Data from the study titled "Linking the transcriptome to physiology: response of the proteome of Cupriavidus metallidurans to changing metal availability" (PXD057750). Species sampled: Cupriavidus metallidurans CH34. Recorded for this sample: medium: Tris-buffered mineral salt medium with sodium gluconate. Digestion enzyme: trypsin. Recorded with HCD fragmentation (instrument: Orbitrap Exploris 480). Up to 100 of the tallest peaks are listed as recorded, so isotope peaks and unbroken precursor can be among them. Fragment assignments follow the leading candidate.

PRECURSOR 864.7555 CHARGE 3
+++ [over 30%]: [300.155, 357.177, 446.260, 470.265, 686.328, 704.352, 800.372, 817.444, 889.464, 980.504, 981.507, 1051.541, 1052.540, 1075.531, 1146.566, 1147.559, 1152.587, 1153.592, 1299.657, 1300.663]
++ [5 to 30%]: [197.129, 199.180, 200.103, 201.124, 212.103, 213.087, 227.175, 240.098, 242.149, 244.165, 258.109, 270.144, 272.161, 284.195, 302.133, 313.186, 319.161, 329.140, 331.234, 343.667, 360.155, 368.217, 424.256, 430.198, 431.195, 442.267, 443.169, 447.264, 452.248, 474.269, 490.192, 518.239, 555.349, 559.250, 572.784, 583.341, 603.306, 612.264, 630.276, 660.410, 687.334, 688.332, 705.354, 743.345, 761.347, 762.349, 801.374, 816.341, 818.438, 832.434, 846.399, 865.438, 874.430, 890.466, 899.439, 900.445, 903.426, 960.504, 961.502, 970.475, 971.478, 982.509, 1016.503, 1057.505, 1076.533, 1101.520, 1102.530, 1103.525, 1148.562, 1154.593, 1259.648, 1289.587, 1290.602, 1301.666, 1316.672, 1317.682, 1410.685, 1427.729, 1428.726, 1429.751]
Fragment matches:
y2 +PK: 244.165
y4 +C[Carbamidomethyl]N: 518.239
y6 +PA: 686.328
y6(2+): 343.667
y7 +N: 800.372
y8 +V: 899.439
y9 +A: 970.475
y10 +M: 1101.520
y12 +ST: 1289.587
b2 +[Carbamidomethyl]-AA: 200.103
b8: 846.399
b9 +G: 903.426
b10 +I: 1016.503
b11 +S: 1103.525
y6 M+1: 687.334
y6 M+2: 688.332
y7 M+1: 801.374
y8 M+1: 900.445
y9 M+1: 971.478
y10 M+1: 1102.530
Top hit: [Carbamidomethyl]-AAPDGYTIGISTVSTMAVNPAC[Carbamidomethyl]NPK, 0.70
Precursor neutral mass: 2591.245 Da